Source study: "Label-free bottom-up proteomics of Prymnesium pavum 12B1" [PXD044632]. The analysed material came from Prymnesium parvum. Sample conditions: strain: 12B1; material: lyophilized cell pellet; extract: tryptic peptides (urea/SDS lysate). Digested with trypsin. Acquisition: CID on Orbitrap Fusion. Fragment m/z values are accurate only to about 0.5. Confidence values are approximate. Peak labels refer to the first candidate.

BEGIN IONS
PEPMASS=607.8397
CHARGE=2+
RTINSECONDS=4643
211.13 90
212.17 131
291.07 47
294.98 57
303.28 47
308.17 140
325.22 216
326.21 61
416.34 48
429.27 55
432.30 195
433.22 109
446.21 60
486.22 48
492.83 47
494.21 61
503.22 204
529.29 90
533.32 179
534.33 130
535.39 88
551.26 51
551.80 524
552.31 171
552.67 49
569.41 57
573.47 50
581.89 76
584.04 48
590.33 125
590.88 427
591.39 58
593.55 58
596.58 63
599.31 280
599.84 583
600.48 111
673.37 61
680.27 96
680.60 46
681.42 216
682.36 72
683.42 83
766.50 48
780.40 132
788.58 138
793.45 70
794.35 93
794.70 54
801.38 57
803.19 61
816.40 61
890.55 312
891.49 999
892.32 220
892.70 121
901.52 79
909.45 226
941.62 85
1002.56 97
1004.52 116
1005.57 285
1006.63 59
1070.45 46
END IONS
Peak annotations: 890.55 -> y8, 325.22 -> b3, 432.30 -> y4, 533.32 -> y5, 308.17 -> b3-17, 1004.52 -> y9, 680.27 -> y6, 211.13 -> b2, 535.39 -> b5, 793.45 -> y7, 766.50 -> b7-17
Shortlist: {"LPNPLFTPSTK": "99%"}
Modified residues: none; Formula: C57H91N13O16; Mass error: -4.8 ppm; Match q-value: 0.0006; From protein: phosphoribosylaminoimidazolesuccinocarboxamide synthase (AB1Y20_008033, A0AB34ITM0); Position in protein: 154-164; Observed mass: 1213.665 Da; Order not fixed by the main ion series: L1-P2, P8-K11